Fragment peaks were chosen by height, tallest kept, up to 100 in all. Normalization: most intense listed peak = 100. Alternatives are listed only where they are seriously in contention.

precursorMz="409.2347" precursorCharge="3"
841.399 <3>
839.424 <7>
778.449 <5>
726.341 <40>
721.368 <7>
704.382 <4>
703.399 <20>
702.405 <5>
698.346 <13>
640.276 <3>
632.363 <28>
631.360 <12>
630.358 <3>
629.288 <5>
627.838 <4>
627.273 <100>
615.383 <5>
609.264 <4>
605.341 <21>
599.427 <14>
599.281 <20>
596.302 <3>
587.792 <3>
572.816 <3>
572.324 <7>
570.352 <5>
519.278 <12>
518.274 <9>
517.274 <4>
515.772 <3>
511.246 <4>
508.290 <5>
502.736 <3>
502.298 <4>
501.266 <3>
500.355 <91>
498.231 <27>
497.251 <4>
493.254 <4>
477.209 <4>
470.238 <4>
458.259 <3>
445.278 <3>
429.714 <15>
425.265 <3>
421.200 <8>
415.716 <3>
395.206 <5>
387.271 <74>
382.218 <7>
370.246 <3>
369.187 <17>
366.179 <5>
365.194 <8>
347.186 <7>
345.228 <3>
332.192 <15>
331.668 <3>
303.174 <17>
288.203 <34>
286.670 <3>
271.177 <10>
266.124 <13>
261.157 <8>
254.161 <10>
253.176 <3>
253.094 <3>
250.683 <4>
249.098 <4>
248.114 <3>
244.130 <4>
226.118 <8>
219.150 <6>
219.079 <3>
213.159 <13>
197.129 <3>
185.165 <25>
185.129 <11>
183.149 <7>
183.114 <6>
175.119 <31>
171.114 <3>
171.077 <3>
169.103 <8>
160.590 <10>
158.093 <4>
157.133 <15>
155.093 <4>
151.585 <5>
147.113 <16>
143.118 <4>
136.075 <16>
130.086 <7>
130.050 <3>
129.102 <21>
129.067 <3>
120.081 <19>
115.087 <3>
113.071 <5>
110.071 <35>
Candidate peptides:
1. RPDEEVLVLR, high
Elemental formula: C53H92N16O17
Calculated mass: 1224.6826 Da
Precursor error: -0.3 ppm
Matched intensity: 49%
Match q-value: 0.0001
Order not fixed by the main ion series: R1-P2
Assignments: y1-NH3 = 158.09; y1 = 175.12; internal-VL-CO = 185.17; internal-VL = 213.16; y4^2+ = 250.68; b2 = 254.16; y2-NH3 = 271.18; y2 = 288.20; b3 = 369.19; y3-NH3 = 370.25; y3 = 387.27; a4 = 470.24; b4 = 498.23; y4 = 500.36; a5 = 599.28; y5 = 599.43; b5-H2O = 609.26; b5 = 627.27; a6 = 698.35; b6 = 726.34; b7 = 839.42

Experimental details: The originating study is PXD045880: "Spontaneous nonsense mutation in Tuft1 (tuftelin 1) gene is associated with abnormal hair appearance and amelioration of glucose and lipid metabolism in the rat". This one is from Rattus norvegicus. The study asks how a spontaneous nonsense mutation in the Tuft1 gene, found in the BXH6 recombinant inbred rat strain, affects glucose and lipid metabolism. Liver proteomes of four wild-type and four Tuft1 mutant BXH6 rats were compared by label-free DDA proteomics. Liver powder solubilised in 1% SDS, reduced with TCEP, alkylated with MMTS, SP4 cleanup, Lys-C/trypsin digestion, C18 desalting; 50 cm C18 nanoLC, 120 min gradient, Orbitrap Exploris 480 DDA with FAIMS (-40/-60 V). Sample details: strain: BXH6 recombinant inbred; material: liver; genotype: Tuft1 nonsense mutant. Proteins were subjected to digestion with trypsin. Mass spectrometer: Orbitrap Exploris 480. Fragmentation method: HCD.